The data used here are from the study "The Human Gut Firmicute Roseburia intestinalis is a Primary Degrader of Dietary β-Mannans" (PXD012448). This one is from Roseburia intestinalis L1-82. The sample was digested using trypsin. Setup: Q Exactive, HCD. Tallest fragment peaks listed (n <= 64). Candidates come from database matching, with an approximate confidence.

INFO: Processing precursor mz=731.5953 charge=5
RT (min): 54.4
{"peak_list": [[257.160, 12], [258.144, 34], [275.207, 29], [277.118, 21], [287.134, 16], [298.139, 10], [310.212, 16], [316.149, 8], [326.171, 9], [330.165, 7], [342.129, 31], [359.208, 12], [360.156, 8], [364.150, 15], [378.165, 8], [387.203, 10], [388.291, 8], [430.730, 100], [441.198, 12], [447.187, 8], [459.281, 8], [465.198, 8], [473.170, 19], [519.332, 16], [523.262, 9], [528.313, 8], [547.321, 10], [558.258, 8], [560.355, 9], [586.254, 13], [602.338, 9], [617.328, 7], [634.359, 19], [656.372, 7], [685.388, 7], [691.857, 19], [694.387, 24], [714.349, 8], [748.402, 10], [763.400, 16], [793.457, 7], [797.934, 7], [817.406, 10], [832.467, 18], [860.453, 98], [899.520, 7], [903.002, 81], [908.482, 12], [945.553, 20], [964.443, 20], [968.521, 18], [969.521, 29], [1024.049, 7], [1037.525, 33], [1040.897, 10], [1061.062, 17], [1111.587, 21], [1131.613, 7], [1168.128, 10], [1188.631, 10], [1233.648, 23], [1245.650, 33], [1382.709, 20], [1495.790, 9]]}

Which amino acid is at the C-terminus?
K, lysine.

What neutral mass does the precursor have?
Evaluating 5 × (m/z − 1.00728) gives 3652.940 Da.

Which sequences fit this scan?
#1 GLSFETLDSIQKLTGQMPLVLHGGTGIPEDMIKK: 99%

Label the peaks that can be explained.
430.730: y7++, 860.453: y7+, 903.002: y17++, 258.144: b3+, 1245.650: y12+, 342.129: internal PED, 275.207: y2+, 969.521: y27+++, 1233.648: b23++, 1111.587: y21++, 277.118: internal FE, 1382.709: y13+, 691.857: y13++, 473.170: internal PEDM, 634.359: y5+, 968.521: y18++, 1061.062: y20++, 310.212: internal PLV, 287.134: internal TGQ, 519.332: y4+, 763.400: y6+, 364.150: internal SFE, 586.254: internal PEDMI, 257.160: internal QK, 298.139: internal LDS-H2O, 387.203: b4-H2O+, 1168.128: y22++, 1040.897: y29+++, 1188.631: y11+, 560.355: internal PLVLH, 1495.790: y14+, 602.338: y17+++, 378.165: internal FET, 714.349: internal PEDMIK, 465.198: internal SFET, 360.156: internal DMI, 388.291: y3+, 316.149: internal LDS, 797.934: y15++, 617.328: y5-NH3+, 1131.613: y10+, 330.165: internal TLD

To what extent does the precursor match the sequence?
+5.3 ppm, based on a calculated m/z of 731.5914.

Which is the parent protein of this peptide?
Fructose-1,6-bisphosphate aldolase, class II (fba, C7G5D8), residues 186 to 219.